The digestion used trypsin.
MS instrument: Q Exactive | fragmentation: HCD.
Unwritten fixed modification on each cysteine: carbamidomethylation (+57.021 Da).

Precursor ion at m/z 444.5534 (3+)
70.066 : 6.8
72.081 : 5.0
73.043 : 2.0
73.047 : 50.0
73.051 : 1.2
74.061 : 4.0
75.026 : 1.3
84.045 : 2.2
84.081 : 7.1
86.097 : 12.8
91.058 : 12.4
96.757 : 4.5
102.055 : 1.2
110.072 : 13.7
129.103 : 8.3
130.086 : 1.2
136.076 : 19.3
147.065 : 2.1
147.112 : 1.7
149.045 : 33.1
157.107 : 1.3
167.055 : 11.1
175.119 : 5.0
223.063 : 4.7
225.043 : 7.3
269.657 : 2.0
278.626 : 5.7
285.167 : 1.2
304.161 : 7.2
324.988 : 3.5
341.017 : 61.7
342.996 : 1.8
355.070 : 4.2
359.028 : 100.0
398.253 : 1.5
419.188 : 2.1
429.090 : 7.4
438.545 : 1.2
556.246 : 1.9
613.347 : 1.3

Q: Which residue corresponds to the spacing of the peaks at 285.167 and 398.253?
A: Delta = 113.086; match: leucine or isoleucine (L/I) (residue mass 113.084).

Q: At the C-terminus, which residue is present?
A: R = arginine.

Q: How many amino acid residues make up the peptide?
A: Residues: 12.

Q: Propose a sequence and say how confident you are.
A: RGALTGGYHDER
Match probability: 99%

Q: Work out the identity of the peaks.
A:
| m/z | ion |
|---|---|
| 74.061 | imm. T |
| 84.045 | imm. E-H2O |
| 86.097 | imm. L/I |
| 102.055 | imm. E |
| 110.072 | imm. H |
| 136.076 | imm. Y |
| 157.107 | y1-H2O |
| 175.119 | y1 |
| 269.657 | b6-H2O 2+ |
| 278.626 | y4 2+ |
| 285.167 | b3 |
| 304.161 | y2 |
| 398.253 | b4 |
| 419.188 | y3 |
| 438.545 | prec-H2O 3+ |
| 556.246 | y4 |
| 613.347 | b7 |

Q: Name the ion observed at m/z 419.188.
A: m/z 419.188 represents y3, namely the last 3 residues (DER), charge 1+.

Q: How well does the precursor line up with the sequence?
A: A theoretical m/z of 444.5532 puts the error at +0.4 ppm.